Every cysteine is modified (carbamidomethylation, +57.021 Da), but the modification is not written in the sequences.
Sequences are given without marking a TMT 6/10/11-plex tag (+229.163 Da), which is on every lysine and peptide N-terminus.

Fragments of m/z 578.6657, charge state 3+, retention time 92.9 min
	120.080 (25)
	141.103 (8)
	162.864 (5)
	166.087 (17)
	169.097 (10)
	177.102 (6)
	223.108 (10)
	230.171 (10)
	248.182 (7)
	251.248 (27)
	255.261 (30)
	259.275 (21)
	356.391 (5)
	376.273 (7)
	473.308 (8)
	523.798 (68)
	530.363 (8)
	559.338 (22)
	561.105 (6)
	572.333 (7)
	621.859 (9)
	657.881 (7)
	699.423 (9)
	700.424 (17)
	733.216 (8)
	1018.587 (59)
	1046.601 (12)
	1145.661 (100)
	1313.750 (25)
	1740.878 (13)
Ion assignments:
* 120.080 = F immonium
* 141.103 = internal PA-CO
* 166.087 = y1
* 169.097 = internal PA
* 223.108 = y2
* 230.171 = tag ion
* 523.798 = b5^2
* 621.859 = b7^2
* 1145.661 = b6
* 1313.750 = b8
Leading candidate: KDESQVPAVVGF
Match confidence: 0.99
Also possible: none in contention
Monoisotopic mass: 1732.9765 Da; Precursor error: -0.7 ppm; Intensity explained: 50%; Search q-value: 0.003; Protein match: Nidogen-1 (Nid1, P10493); Species: Mus musculus; Neutral mass: 1732.975 Da; Termini: one end was not made by the enzyme

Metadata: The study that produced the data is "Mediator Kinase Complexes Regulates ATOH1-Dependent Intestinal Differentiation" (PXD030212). The sample originates from Mus musculus. The sample: material: small intestinal organoids. Proteolytic enzyme: trypsin. What were the spectra measured on? Orbitrap Exploris 480.